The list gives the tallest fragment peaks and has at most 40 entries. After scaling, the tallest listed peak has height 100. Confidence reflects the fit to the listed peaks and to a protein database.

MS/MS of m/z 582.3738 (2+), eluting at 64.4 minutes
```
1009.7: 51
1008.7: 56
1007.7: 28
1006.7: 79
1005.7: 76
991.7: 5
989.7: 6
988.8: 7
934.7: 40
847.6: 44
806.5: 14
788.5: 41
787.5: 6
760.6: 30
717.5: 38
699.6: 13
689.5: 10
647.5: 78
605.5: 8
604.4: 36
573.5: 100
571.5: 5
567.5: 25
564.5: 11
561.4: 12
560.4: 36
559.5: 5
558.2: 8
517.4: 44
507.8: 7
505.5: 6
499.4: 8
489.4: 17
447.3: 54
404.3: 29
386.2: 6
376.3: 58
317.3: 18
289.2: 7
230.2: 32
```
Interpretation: [TMT6plex]-SSLSLAK[TMT6plex]
Confidence in the match: 0.99
Modified residues: a TMT 6/10/11-plex tag on the N-terminus and a TMT 6/10/11-plex tag on K7
Calculated mass: 1162.7327 Da
Error: +0.3 ppm
Taxon: Homo sapiens
Observed mass: 1162.733 Da
Ion assignments:
  289.2 a1
  317.3 b1
  376.3 y1 or a2
  386.2 b2-18
  404.3 b2
  447.3 y2
  489.4 a3
  499.4 b3-18
  517.4 b3
  560.4 y3
  561.4 y3 iso1
  573.5 parent-18(2+)
  604.4 b4
  605.5 b4 iso1
  647.5 y4
  689.5 a5
  699.6 b5-18
  717.5 b5
  760.6 y5
  788.5 b6
  847.6 y6

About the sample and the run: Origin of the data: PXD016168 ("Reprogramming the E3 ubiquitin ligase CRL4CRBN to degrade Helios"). organism=Homo sapiens. Sample details: run type: fraction series; strain: Jurkat; material: cells; health: T-cell acute lymphoblastic leukemia cell line; time: 4 hours; tmt channels: vehicle (DMSO) x3, ALV1 1 µM, ALV2 1 µM; fraction: 20. Digestion of the proteins employed trypsin. Acquisition details: instrument Orbitrap Fusion Lumos, fragmentation CID. Fragment m/z values are accurate only to about 0.5.